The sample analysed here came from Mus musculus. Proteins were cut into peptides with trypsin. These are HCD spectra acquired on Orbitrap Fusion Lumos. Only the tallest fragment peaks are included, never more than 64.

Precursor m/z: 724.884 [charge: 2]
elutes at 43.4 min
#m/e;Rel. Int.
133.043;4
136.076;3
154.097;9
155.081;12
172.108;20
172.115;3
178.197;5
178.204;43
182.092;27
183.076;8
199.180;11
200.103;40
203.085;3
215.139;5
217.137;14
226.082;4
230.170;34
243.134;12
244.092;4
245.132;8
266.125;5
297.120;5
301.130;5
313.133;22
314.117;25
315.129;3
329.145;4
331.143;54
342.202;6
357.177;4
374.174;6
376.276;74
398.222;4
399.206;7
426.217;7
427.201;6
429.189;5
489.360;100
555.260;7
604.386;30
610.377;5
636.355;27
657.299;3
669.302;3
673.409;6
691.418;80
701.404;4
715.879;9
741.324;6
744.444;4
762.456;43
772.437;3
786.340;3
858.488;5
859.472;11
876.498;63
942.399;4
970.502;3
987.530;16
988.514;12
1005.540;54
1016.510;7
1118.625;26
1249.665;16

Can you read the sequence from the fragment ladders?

The precursor is at m/z 724.884, its charge is 2+, and its neutral mass is 1447.753 Da.

Stepping through the y ions from the C-terminus, beginning from water plus a proton (19.018):
y1 376.276: +357.258 = K(+229.16)
y2 489.360: +113.084 = L/I
y3 604.386: +115.026 = D
y4 691.418: +87.032 = S
y5 762.456: +71.038 = A
y6 876.498: +114.042 = N
y7 1005.540: +129.042 = E
y8 1118.625: +113.085 = L/I
y9 1249.665: +131.040 = M
Delta (MH+ - last y): 199.10 = a gap, perhaps A + Q

Beginning at a proton (1.007), read the b ions from the N-terminus:
b2 200.103: +199.096 = a gap, perhaps A + Q
b3 331.143: +131.040 = M

Reading, N- to C-terminus: <gap 199.096>MLENASDLK[TMT6plex] (unresolved stretches are given as masses). I and L are not distinguished.

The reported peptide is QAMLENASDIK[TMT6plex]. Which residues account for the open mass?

Gap 199.096 -> QA (199.096)
The peptide's calculated mass is 1447.754 Da.

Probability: 99%
Annotation: 489.360 y2; 691.418 y4; 376.276 y1; 876.498 y6; 1005.540 y7; 331.143 b3; 762.456 y5; 200.103 b2; 230.170 whole tag; 604.386 y3; 182.092 b2-H2O; 1118.625 y8; 314.117 b3-NH3; 313.133 b3-H2O; 172.108 a2; 1249.665 y9; 987.530 y7-H2O; 217.137 int(ML-CO); 243.134 int(LE); 988.514 y7-NH3; 859.472 y6-NH3; 715.879 p-H2O++; 245.132 int(ML); 183.076 b2-NH3; 426.217 b4-H2O; 555.260 b5-H2O; 673.409 y4-H2O; 741.324 b7-NH3; 374.174 int(MLE); 427.201 b4-NH3; 297.120 int(ENA-H2O); 858.488 y6-H2O; 215.139 int(LE-CO); 744.444 y5-H2O; 244.092 int(EN); 357.177 int(LEN); 226.082 int(EN-H2O); 942.399 b9-H2O; 203.085 int(AM); 315.129 int(ENA); 669.302 b6-H2O